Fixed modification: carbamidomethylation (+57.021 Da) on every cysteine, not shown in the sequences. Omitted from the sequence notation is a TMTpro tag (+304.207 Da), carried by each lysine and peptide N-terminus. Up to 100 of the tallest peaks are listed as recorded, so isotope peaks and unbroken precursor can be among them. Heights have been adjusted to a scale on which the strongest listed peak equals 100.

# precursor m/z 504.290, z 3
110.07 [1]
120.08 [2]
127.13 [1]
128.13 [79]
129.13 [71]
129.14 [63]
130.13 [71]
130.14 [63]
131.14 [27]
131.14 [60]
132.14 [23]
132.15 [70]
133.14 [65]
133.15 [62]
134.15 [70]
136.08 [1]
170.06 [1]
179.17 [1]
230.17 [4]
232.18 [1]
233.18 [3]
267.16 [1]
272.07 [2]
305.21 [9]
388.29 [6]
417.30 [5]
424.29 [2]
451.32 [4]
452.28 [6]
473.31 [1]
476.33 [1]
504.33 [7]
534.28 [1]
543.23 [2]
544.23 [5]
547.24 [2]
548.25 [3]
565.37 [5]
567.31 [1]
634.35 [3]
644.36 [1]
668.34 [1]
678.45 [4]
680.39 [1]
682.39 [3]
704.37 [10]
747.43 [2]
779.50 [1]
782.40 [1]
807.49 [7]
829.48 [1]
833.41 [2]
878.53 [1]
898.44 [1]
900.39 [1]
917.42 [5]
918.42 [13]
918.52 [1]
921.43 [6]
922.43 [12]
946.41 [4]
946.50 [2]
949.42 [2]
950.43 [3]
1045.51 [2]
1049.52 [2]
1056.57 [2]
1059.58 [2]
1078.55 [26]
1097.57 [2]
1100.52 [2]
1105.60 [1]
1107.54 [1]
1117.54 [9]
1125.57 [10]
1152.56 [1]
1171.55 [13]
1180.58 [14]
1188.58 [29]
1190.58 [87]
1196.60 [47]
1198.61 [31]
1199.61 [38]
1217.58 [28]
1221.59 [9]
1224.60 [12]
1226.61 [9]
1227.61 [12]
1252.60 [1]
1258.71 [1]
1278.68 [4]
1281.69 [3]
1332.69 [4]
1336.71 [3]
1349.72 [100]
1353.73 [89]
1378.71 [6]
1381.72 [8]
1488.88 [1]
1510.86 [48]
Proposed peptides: {"FLLEACK + a sodium ion in place of a proton (+21.982 Da) (site open)": "low"}
Measured neutral mass: 1509.848 Da
Peak identities:
120.08,imm F
127.13,tag reporter
128.13,tag reporter
129.13,tag reporter
129.14,tag reporter
130.13,tag reporter
130.14,tag reporter
131.14,tag reporter
131.14,tag reporter
132.14,tag reporter
132.15,tag reporter
133.14,tag reporter
133.15,tag reporter
134.15,tag reporter
305.21,intact tag
424.29,a1+
451.32,y1+
452.28,b1+
565.37,b2+
678.45,b3+
682.39,y3+
829.48,b4+
833.41,y4+
946.50,y5+
1059.58,y6+
1510.86,p+

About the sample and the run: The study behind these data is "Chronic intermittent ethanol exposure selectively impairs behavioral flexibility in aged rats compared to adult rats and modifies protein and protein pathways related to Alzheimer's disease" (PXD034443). This sample is of Rattus norvegicus origin. The sample: material: hippocampus; time: aged (70 weeks old at start); tmt mix: ethanol gavage and water gavage rats; fraction: 16. The peptides come from proteins digested with trypsin. MS/MS acquired on Q Exactive HF.